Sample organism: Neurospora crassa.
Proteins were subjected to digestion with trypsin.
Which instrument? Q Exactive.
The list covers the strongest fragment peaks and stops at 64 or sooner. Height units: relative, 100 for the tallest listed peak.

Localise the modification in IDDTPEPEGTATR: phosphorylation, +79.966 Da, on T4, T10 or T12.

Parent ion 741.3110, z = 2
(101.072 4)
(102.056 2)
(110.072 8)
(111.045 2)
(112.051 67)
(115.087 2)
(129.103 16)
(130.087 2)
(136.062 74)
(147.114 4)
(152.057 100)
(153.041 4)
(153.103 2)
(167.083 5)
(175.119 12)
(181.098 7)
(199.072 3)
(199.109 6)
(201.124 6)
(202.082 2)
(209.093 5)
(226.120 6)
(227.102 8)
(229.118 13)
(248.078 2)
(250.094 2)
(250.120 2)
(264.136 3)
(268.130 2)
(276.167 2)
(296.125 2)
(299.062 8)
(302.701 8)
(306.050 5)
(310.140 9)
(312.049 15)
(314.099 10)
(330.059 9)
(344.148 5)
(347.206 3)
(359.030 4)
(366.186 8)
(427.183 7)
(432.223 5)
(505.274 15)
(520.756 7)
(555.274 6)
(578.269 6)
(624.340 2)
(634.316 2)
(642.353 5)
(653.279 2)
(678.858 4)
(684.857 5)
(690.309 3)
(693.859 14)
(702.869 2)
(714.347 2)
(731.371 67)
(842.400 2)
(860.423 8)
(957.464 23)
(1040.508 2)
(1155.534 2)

y5 at 505.274, y7 at 731.371 and y9 at 957.464 can be matched with the modification on T4, but not with it on T10. For y5 at 505.274, y7 at 731.371 and y9 at 957.464, T4 gives a match and placement on T12 gives none. The peptide is IDDT[Phospho]PEPEGTATR; the site is T4.

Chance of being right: 99%
Fragment ions:
102.056  imm E
175.119  y1
201.124  a2
229.118  b2
276.167  y2
344.148  b3
347.206  y3
366.186  y7²⁺
427.183  b4-H3PO4
505.274  y5
520.756  y10-H3PO4²⁺
578.269  y11-H3PO4²⁺
634.316  y6
653.279  b6-H3PO4
714.347  y7-NH3
731.371  y7
842.400  y8-H2O
860.423  y8
957.464  y9
1040.508  y10-H3PO4
1155.534  y11-H3PO4